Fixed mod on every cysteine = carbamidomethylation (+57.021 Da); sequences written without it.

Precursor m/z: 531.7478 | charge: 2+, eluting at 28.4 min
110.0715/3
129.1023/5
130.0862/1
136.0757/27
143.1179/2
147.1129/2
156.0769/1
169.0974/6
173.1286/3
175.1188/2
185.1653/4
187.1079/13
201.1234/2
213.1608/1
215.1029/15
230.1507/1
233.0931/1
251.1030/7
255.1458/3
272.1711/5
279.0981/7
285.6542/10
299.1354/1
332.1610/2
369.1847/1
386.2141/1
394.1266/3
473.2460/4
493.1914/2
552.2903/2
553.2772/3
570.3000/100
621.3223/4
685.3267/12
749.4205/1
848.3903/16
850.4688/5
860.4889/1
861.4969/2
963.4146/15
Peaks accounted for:
m/z 136.0757: imm(Y)
m/z 175.1188: y1
m/z 187.1079: a2
m/z 215.1029: b2
m/z 251.1030: internal DY-CO
m/z 255.1458: y2-NH3
m/z 272.1711: y2
m/z 279.0981: internal DY
m/z 285.6542: y5++
m/z 299.1354: internal PSN
m/z 369.1847: y3-NH3
m/z 386.2141: y3
m/z 394.1266: internal DYD
m/z 473.2460: y4
m/z 493.1914: b4
m/z 552.2903: y5-H2O
m/z 553.2772: y5-NH3
m/z 570.3000: y5
m/z 685.3267: y6
m/z 848.3903: y7
m/z 963.4146: y8
Call: VDYDPSNPR (99%)
Molecular formula: C45H67N13O17 | Monoisotopic mass: 1061.4778 Da | Precursor error: +3.1 ppm | Intensity explained: 83% | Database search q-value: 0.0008 | Order taken from the database: none

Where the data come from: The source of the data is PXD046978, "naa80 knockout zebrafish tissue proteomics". The origin of the sample is Danio rerio. Conditions of this sample: material: gut; genotype: wild type. The peptides come from proteins digested with trypsin. Which instrument and fragmentation? Orbitrap Exploris 480 and HCD.